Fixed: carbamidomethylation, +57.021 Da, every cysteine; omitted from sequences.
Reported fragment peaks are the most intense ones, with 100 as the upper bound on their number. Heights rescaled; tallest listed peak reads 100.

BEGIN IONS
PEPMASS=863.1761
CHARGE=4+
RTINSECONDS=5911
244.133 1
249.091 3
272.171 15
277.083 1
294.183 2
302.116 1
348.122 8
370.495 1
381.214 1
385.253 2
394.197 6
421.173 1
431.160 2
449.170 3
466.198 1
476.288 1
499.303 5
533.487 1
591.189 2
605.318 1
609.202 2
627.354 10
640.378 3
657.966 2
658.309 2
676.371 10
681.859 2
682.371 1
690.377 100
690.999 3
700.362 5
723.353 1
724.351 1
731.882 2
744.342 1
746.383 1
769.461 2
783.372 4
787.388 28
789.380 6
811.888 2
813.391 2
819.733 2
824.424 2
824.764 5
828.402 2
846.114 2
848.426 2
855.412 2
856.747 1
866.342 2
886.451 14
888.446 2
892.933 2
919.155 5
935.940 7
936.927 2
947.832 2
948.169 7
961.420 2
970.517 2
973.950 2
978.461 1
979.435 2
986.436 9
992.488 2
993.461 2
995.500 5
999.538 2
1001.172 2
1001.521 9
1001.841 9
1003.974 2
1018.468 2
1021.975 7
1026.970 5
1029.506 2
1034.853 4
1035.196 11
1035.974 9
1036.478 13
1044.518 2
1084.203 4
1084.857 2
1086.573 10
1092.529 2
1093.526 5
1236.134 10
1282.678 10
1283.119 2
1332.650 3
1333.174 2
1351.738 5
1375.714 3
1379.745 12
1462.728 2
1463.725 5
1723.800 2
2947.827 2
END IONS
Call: AEM[+15.9949]TCSGILPIDQMRDHVPPVSLVCQNIPR
Posterior probability: 99%
Molecular formula: C145H241N43O46S4; Calculated mass: 3448.6724 Da; Bonds covered: 17 of 29; Source protein: Large subunit GTPase 1 homolog (LSG1, Q9H089); Residues: 451-480; Taxon: Homo sapiens
Peak identities:
249.091 M[+15.9949]T internal
272.171 y2
277.083 EM[+15.9949] internal
294.183 VPP internal
348.122 b3
381.214 PPVS internal
385.253 y3
394.197 y6^2
421.173 a4
431.160 b4-H2O
449.170 b4
499.303 y4
591.189 b5-H2O
609.202 b5
627.354 y5
657.966 b17^3
681.859 y12-NH3^2
690.377 y12^2
787.388 y6
824.424 y21^3
824.764 y21^3+i
855.412 b23^3
866.342 b8
886.451 y7
888.446 b24^3
947.832 y25^3
948.169 y25^3+i
961.420 b9-H2O
979.435 b9
986.436 b17^2
999.538 y8
1001.172 y26^3
1026.970 b18-H2O^2
1034.853 y27^3
1035.196 y27^3+i
1035.974 b18^2
1036.478 b18^2+i
1086.573 y9
1092.529 b29^3
1236.134 y21^2
1282.678 y11
1379.745 y12

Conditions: Derived from Homo sapiens. For digestion, trypsin was used. Peptides were fragmented with HCD.